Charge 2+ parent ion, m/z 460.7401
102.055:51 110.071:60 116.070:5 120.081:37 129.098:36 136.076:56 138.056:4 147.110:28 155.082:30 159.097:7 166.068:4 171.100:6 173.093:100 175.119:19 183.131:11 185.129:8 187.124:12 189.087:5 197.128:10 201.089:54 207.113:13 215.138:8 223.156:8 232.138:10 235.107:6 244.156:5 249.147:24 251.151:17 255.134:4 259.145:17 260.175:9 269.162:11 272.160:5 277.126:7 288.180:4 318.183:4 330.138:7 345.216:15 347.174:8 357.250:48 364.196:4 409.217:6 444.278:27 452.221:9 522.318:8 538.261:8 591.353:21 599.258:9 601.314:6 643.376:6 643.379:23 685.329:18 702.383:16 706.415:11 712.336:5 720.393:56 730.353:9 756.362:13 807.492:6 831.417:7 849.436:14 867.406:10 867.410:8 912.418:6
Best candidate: AEEFSPLK
Confidence: 98%
Close rivals: none in contention
Calculated monoisotopic mass: 919.4651 Da; Precursor error: +0.6 ppm; Matched intensity: 42%; Bond coverage: 5 of 7; Residues the ladder does not order: P6-K8
Fragment ions: imm. E (102.055), imm. F (120.081), a2 (173.093), b2 (201.089), y3 (357.250), y4 (444.278), p-NH3 2+ (452.221), y5 (591.353), y6-H2O (702.383), y6 (720.393), b7-H2O (756.362), y7-H2O (831.417), y7 (849.436)

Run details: The enzyme used for digestion was trypsin.